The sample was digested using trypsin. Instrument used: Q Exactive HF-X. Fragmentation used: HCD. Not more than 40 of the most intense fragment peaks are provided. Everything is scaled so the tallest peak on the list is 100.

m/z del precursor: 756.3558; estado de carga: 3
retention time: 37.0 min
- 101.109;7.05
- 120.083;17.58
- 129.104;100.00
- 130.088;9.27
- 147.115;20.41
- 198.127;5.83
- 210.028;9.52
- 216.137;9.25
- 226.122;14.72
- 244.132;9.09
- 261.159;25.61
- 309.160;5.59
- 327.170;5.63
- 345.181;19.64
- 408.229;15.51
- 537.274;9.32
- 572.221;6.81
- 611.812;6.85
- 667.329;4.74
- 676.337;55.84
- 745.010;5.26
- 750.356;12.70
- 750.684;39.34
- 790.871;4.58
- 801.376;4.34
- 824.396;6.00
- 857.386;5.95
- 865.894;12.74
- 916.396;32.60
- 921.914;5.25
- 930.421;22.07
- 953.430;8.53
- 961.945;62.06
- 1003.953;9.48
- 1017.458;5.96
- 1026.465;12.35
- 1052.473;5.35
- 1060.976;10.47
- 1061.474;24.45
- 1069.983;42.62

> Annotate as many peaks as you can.
129.104 is y1-H2O, 961.945 is y16 2+, 676.337 is y11 2+, 1069.983 is y18 2+, 750.684 is prec-NH3 3+, 916.396 is b8, 261.159 is y2, 1061.474 is y18-NH3 2+, 930.421 is b16 2+, 147.115 is y1, 345.181 is b3, 120.083 is imm F, 408.229 is y3, 865.894 is b15 2+, 750.356 is prec-H2O 3+, 1026.465 is y17 2+, 1060.976 is b18 2+, 1003.953 is b17 2+, 537.274 is y4, 130.088 is y1-NH3, 216.137 is b2, 244.132 is y2-NH3, 953.430 is y16-NH3 2+, 101.109 is a1, 611.812 is y10 2+, 572.221 is int(PNMND), 824.396 is y7, 1017.458 is y17-H2O 2+, 857.386 is b15-NH3 2+, 198.127 is b2-H2O, 327.170 is b3-H2O, 1052.473 is b18-NH3 2+, 921.914 is b16-NH3 2+, 667.329 is y11-H2O 2+, 790.871 is y13 2+, 801.376 is b14 2+

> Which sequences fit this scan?
KSEPNMNDERELSAEEFNK
Estimated confidence: firm